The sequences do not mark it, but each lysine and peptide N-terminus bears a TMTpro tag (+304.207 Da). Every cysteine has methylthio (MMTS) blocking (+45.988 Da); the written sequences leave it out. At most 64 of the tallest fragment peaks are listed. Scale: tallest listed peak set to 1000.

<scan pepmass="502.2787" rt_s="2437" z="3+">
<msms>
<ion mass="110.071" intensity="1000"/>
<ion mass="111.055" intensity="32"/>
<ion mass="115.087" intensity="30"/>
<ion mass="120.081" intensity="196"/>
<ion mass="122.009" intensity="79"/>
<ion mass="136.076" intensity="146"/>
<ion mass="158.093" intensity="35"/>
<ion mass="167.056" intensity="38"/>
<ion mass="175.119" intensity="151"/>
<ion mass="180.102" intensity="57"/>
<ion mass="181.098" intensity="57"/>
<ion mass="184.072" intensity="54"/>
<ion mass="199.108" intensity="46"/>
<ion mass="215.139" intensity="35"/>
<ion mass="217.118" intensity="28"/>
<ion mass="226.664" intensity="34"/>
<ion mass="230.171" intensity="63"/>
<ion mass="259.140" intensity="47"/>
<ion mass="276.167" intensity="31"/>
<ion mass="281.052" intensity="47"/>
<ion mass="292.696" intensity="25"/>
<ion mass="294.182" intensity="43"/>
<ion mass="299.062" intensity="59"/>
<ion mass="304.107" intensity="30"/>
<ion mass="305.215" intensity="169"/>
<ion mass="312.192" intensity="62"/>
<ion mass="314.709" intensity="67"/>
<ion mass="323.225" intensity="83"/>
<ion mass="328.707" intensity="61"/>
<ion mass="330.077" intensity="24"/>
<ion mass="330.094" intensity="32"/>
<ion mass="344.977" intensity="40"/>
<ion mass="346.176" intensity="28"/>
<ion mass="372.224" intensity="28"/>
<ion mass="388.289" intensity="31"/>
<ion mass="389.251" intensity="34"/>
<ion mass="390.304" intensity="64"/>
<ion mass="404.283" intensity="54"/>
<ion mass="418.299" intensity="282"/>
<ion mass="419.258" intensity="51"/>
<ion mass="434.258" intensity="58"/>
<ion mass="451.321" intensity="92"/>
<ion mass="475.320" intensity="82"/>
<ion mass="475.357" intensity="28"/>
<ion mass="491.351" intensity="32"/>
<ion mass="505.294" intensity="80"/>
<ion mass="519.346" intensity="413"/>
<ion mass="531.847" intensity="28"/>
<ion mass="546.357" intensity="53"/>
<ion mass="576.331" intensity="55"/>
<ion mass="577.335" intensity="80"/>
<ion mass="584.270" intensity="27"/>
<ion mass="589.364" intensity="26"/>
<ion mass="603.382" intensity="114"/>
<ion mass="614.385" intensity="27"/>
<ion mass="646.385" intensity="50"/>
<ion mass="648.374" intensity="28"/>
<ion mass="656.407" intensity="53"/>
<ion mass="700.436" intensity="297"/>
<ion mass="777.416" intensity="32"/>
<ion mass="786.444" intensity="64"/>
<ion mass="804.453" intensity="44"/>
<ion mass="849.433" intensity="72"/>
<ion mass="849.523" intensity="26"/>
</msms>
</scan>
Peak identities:
y1 +R: 175.119
y2 +T: 276.167
y3 +L: 389.251
y5 +TL: 603.382
y6 +P: 700.436
y7 +C: 849.433
b1 +I: 418.299
b2 +T: 519.346
b3 +H: 656.407
b3²⁺: 328.707
y1-NH3: 158.093
y2-NH3: 259.140
y3-NH3: 372.224
a1: 390.304
a2: 491.351
internal PT-H2O: 181.098
internal PT: 199.108
internal TL: 215.139
internal PTL-H2O: 294.182
internal PTL: 312.192
H immonium: 110.071
cleaved tag: 305.215
Plausible peptides:
1. ITHCPTLLTR	high, 99%
Bond coverage: 8 of 9; Species: Homo sapiens; Measured neutral mass: 1503.814 Da; Stretches of unproven order: T6-L7

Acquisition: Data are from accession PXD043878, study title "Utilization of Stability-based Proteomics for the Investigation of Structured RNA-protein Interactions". Source species: Homo sapiens. Conditions of this sample: strain: LNCaP; material: nuclear lysate. Protease used: trypsin. Acquisition: HCD on Orbitrap Exploris 480.